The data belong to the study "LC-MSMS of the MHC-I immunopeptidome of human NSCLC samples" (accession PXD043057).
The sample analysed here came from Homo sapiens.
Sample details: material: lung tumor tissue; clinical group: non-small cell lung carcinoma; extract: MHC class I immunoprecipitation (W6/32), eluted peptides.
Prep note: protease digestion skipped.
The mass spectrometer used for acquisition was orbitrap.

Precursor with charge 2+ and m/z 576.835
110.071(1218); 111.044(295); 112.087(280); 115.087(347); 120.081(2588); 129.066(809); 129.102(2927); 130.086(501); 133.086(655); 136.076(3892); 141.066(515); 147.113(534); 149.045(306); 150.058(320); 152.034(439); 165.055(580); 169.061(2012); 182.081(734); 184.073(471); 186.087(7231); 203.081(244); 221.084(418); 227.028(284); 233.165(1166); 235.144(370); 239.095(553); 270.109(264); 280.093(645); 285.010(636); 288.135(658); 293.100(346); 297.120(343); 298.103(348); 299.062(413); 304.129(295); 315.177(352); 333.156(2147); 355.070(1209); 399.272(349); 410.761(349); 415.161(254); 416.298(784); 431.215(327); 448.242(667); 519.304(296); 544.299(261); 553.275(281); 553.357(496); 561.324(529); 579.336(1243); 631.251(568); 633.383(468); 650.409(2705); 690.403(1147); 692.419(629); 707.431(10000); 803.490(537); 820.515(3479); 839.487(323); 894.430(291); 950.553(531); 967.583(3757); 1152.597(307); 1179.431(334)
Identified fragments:
110.071 imm. H
112.087 imm. R-NH3
120.081 imm. F
129.102 y1-H2O
130.086 y1-NH3
147.113 y1
169.061 b2-NH3
186.087 b2
333.156 b3
399.272 y3-NH3
410.761 y7^2+
416.298 y3
448.242 GPHR internal
553.357 y4
633.383 y5-NH3
650.409 y5
690.403 y6-NH3
707.431 y6
803.490 y7-NH3
820.515 y7
950.553 y8-NH3
967.583 y8
Proposed sequence: GQFIGPHRIK
Confidence in the match: 0.99
Mods: none
Molecular formula: C53H85N17O12
Taxon: Homo sapiens
Residues whose order the peaks leave open: G1-Q2, R8-I9